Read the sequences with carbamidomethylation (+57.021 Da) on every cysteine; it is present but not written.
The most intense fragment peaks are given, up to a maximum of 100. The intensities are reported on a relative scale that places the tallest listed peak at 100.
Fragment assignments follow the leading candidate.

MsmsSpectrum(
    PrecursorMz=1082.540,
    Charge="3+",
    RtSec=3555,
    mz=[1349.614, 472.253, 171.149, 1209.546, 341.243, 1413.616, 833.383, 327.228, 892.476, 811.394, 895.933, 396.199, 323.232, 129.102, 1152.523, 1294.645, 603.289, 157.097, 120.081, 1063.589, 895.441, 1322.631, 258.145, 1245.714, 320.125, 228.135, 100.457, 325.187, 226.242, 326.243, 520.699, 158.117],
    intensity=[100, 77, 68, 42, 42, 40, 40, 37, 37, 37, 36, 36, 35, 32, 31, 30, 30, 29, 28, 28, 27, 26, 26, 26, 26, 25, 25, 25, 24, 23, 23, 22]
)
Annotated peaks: {"a1": 129.102, "b1": 157.097, "b2": 228.135, "y4": 472.253, "y5": 603.289, "b9-H2O": 811.394, "y7": 833.383, "b13": 1294.645, "y13-CH4SO": 1349.614, "y13": 1413.616}
Ranked matches:
1. (+43.01)-LAASEAATAISHQAIQILGGM(+15.99)GYVTEMPAER (prob. 35%)
2. none of these (prob. 65%)

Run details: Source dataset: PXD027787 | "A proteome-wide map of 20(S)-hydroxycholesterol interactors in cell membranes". In terms of species, the sample is from Mus musculus. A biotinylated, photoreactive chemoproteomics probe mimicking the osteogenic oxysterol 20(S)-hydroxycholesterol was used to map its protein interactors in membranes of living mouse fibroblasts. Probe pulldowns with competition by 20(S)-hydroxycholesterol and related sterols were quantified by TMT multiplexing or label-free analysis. The proteins underwent trypsin digestion. Ions fragmented via HCD.